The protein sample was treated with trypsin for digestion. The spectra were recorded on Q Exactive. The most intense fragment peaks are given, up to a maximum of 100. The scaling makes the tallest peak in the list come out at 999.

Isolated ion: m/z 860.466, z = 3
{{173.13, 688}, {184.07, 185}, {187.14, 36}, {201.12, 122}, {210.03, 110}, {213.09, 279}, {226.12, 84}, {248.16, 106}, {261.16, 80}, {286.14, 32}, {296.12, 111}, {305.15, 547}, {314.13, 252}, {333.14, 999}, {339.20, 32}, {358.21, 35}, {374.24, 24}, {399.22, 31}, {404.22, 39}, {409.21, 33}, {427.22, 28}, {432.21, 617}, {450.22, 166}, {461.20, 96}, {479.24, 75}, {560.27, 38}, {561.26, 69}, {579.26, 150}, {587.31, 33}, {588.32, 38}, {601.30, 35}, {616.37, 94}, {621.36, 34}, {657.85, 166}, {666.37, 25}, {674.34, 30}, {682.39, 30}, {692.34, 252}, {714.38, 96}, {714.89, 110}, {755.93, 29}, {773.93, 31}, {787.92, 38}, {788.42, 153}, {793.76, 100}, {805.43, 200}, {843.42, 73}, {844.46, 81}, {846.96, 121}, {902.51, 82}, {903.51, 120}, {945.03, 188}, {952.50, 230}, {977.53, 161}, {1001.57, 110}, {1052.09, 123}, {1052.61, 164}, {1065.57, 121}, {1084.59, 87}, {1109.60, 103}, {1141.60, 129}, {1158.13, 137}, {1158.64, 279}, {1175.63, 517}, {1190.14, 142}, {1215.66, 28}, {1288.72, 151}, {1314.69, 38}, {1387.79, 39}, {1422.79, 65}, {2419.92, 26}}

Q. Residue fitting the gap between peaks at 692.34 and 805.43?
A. Between the peaks lies a gap of 113.09, matching leucine or isoleucine (L/I), for which the residue mass is 113.08.

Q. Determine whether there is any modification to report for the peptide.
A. Modified: yes (oxidation on M7).

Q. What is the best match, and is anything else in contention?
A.
1. SLPDTIM[+15.9949]LNRPFLLFILEDSTK	0.98

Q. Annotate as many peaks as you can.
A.
- 173.13: a2
- 201.12: b2
- 248.16: y2
- 296.12: int PDT-H2O
- 314.13: int PDT
- 358.21: int PFL
- 374.24: int FLL
- 427.22: int LPDT
- 432.21: y4-H2O
- 450.22: y4
- 561.26: y5-H2O
- 579.26: y5
- 674.34: y6-H2O
- 692.34: y6
- 793.76: y20 3+
- 805.43: y7
- 846.96: y14 2+
- 903.51: y15 2+
- 952.50: y8
- 1065.57: y9
- 1109.60: y19-CH4SO 2+
- 1141.60: y19 2+
- 1158.13: b20-NH3 2+
- 1190.14: y20 2+
- 1422.79: y12